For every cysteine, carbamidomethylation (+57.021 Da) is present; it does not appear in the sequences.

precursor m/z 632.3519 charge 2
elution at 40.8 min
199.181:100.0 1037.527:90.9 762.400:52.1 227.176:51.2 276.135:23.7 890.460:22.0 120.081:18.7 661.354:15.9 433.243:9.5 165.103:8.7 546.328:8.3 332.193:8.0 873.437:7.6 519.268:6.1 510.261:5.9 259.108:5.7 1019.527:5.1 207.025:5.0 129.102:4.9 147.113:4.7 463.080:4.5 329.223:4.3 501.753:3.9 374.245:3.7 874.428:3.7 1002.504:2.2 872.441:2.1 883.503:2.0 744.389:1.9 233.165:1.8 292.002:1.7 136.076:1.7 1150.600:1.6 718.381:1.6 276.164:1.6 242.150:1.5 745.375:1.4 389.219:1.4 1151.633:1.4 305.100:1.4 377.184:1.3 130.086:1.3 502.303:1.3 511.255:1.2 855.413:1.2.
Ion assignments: {"F immonium": 120.081, "y1-H2O": 129.102, "y1-NH3": 130.086, "y1": 147.113, "a2": 199.181, "b2": 227.176, "internal FQ": 276.135, "y3": 332.193, "b3": 374.245, "internal FQT": 377.184, "internal IFQ": 389.219, "y4": 433.243, "b4": 502.303, "y9-H2O++": 510.261, "y9++": 519.268, "y5": 546.328, "y6": 661.354, "b6": 718.381, "y7-H2O": 744.389, "y7-NH3": 745.375, "y7": 762.400, "y8-H2O": 872.441, "y8-NH3": 873.437, "y8": 890.460, "y9-H2O": 1019.527, "y9": 1037.527}
Proposed peptides:
  IIFQTDLTGQK (0.99)
Precursor mass error: +1.7 ppm | Bond coverage: 8 of 10 | Protein match: Complement C1s subcomponent (C1S, P09871) | Measured neutral mass: 1262.689 Da

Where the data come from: The sample was obtained from Homo sapiens. These are HCD spectra.